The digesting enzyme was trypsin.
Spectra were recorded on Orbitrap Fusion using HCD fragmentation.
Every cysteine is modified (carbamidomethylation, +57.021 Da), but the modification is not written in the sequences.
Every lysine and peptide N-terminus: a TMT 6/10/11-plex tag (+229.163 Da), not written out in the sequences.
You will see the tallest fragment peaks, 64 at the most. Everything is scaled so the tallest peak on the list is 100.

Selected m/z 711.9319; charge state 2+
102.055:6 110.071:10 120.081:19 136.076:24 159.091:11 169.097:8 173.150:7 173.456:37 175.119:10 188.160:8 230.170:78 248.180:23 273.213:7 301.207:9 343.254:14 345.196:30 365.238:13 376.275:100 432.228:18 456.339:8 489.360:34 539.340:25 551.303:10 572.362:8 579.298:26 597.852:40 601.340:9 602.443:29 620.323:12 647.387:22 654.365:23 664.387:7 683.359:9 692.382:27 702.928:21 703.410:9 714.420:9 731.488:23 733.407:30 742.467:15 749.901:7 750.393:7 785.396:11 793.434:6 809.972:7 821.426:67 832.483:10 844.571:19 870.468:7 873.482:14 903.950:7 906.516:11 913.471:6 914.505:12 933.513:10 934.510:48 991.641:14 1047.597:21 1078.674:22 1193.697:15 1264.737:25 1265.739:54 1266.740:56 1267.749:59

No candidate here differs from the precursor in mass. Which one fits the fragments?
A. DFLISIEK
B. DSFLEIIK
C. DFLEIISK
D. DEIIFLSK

Answer: B (DSFLEIIK).

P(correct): 0.99
Ions assigned: 102.055 is imm(E), 120.081 is imm(F), 230.170 is whole tag, 345.196 is b1, 376.275 is y1, 432.228 is b2, 489.360 is y2, 551.303 is a3, 579.298 is b3, 602.443 is y3, 664.387 is a4, 692.382 is b4, 702.928 is precursor-H2O^2, 731.488 is y4, 793.434 is a5, 821.426 is b5, 844.571 is y5, 906.516 is a6, 934.510 is b6, 991.641 is y6, 1047.597 is b7, 1078.674 is y7